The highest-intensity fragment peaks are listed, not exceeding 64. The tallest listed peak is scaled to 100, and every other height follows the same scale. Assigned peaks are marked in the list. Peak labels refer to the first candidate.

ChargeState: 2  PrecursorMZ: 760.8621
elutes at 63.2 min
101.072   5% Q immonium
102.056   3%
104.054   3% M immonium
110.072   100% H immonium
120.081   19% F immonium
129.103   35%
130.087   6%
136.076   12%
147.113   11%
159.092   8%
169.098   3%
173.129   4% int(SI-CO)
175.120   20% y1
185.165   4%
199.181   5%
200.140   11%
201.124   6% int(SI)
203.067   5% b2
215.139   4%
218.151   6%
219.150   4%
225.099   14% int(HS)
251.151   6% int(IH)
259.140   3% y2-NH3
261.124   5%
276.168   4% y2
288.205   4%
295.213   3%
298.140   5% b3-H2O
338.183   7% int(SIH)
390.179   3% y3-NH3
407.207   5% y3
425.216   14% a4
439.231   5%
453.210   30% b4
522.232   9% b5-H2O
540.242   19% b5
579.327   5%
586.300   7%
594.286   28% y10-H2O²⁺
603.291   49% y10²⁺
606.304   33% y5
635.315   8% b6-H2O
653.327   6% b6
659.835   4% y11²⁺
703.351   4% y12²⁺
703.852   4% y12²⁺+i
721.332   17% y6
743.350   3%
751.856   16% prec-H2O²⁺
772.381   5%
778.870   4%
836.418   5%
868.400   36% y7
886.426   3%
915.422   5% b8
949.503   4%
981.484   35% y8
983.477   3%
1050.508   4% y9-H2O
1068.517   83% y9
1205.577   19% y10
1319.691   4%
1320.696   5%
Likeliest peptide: DSIHSLFDAQMTR
Reliability: 0.99
Modifications: none | Elemental formula: C64H101N19O22S | Monoisotopic mass: 1519.7089 Da | Backbone bonds with an ion: 11 of 12 | Taxon: Homo sapiens | Residues whose order the peaks leave open: A9-Q10

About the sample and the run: organism=Homo sapiens. Recorded for this sample: material: bladder tissue; method: LC-MS/MS, Q Exactive HF. The digestion used trypsin. Peptide fragmentation: HCD.